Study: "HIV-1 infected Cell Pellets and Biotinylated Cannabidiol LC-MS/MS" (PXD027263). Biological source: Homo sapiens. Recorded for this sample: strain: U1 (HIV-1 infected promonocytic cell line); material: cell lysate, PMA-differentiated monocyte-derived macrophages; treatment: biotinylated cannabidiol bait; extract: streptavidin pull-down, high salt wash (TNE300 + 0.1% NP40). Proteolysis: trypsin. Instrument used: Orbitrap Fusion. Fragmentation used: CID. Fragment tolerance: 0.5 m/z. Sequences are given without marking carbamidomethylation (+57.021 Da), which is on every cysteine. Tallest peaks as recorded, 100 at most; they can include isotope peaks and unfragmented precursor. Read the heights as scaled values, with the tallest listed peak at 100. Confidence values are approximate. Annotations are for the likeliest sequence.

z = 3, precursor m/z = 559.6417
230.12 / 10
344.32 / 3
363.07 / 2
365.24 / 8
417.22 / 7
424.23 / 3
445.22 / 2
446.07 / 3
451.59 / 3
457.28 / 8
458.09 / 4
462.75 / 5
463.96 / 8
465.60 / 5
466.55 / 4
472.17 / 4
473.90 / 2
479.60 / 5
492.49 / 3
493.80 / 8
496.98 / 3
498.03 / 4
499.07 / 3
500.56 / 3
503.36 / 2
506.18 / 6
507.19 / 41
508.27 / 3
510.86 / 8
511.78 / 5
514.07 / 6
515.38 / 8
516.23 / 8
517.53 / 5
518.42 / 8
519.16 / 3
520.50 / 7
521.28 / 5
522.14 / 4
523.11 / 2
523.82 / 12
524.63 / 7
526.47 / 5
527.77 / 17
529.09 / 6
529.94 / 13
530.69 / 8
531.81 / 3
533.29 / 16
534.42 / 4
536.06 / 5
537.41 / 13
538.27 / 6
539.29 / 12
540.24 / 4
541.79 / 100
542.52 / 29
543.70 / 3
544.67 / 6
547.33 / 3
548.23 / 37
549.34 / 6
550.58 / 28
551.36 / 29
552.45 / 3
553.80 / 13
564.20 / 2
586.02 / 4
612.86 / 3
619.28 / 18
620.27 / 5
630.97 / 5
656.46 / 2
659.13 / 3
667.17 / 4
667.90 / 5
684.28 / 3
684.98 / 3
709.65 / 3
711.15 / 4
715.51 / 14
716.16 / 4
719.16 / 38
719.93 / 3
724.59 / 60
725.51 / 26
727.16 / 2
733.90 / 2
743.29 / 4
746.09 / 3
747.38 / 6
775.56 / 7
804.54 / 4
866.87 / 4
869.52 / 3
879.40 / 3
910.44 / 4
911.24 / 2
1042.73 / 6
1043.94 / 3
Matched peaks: 724.59 y13++, 507.19 b4+, 619.28 y6+, 715.51 y13-H2O++ or b6-NH3+, 553.80 precursor-H2O+++, 529.94 b9++, 230.12 b2+, 518.42 y5+, 417.22 y4+, 747.38 y7+, 620.27 y6+ 13C, 508.27 b4+ 13C
Best match: TKNYKPVVQTTGNAR (99%)
Formula: C72H121N23O23
Precursor mass error: +1.6 ppm
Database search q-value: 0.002
Source protein: Neutral cholesterol ester hydrolase 1 (NCEH1, Q6PIU2)
Protein positions: 297-311
Taxon: Homo sapiens